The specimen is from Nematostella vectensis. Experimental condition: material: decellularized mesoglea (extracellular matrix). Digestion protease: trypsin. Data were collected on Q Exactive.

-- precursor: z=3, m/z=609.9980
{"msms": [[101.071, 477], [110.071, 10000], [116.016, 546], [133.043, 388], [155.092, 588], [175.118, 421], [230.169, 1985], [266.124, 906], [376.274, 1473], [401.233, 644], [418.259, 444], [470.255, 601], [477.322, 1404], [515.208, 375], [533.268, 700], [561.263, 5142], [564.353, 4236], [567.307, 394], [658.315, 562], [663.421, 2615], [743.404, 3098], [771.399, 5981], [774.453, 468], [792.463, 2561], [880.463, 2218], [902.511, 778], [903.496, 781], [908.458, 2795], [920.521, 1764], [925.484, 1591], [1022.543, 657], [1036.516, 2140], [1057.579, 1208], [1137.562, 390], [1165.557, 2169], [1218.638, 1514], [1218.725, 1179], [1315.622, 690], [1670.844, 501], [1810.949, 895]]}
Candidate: [+229.1629]-GNC[+57.0215]PLHQEVSTK[+229.1629]
Estimated probability: 0.99
Error: +0.4 ppm
Backbone bonds with an ion: 10 of 11
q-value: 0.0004
From protein: Nicastrin (NEMVEDRAFT_v1g244413, A7SD25)
Protein positions: 537-548
Protein's organism: Nematostella vectensis
Assignments: 101.071 -> immonium Q, 110.071 -> immonium H, 133.043 -> immonium C(cam), 230.169 -> tag ion, 266.124 -> int. HQ, 376.274 -> y1, 401.233 -> b2, 477.322 -> y2, 533.268 -> a3, 561.263 -> b3, 564.353 -> y3, 658.315 -> b4, 663.421 -> y4, 743.404 -> a5, 771.399 -> b5, 774.453 -> y5-18, 792.463 -> y5, 880.463 -> a6, 902.511 -> y6-18, 903.496 -> y6-17, 908.458 -> b6, 920.521 -> y6, 1036.516 -> b7, 1057.579 -> y7, 1137.562 -> a8, 1165.557 -> b8